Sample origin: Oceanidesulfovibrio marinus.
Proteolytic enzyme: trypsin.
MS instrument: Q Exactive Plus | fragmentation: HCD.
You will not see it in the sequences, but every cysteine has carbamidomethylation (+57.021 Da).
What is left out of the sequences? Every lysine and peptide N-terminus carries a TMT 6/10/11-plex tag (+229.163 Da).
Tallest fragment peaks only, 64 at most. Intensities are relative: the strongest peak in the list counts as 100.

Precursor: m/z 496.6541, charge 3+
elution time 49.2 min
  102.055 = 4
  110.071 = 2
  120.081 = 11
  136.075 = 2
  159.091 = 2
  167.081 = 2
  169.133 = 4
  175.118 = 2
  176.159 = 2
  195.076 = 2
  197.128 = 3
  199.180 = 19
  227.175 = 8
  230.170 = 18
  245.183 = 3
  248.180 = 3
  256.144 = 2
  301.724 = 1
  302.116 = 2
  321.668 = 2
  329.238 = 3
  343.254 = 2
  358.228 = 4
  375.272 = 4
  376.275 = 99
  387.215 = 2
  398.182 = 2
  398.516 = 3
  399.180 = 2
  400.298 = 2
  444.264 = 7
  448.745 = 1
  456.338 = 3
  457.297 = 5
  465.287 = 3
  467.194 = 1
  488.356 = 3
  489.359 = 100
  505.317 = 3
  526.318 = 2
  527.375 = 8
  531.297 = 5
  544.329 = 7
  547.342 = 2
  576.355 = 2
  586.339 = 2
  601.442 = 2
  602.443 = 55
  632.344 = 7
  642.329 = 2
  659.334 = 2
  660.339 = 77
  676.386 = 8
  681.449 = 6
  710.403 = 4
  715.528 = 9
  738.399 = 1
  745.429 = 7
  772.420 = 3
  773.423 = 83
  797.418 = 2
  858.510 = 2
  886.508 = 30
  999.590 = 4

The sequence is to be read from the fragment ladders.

Neutral mass 1486.940 Da (precursor m/z 496.6541, 3+).

In the y series, reading runs from the C-terminus and begins at water plus a proton (19.018):
y1 376.275: +357.257 = K(+229.16)
y2 489.359: +113.084 = L/I
y3 602.443: +113.084 = L/I
y4 715.528: +113.085 = L/I
Taking the last y ion from MH+ leaves 772.42 = a gap, left open

b ions in order from the N-terminus, measured from a proton (1.007):
b1 329.238: +328.231 = V with the terminal +229.16
b2 444.264: +115.026 = D
b3 531.297: +87.033 = S
b4 660.339: +129.042 = E
b5 773.423: +113.084 = L/I
b6 886.508: +113.085 = L/I
b7 999.590: +113.082 = L/I
Remainder from the last b ion to MH+ minus water: 470.35 = tentatively K(+229.16) + L/I, order unknown

The peptide that matches is VDSEIILLK, with a calculated mass of 1486.938 Da. Note that the steps do not separate L from I.

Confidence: 99%
Fragment matches: 102.055 (imm E), 199.180 (int. II-28), 227.175 (int. II), 230.170 (tag ion), 245.183 (y(2)^2), 301.724 (y(3)^2), 329.238 (b(1)), 376.275 (y(1)), 444.264 (b(2)), 489.359 (y(2)), 531.297 (b(3)), 602.443 (y(3)), 632.344 (a(4)), 642.329 (b(4)-18), 660.339 (b(4)), 715.528 (y(4)), 745.429 (a(5)), 773.423 (b(5)), 858.510 (a(6)), 886.508 (b(6)), 999.590 (b(7))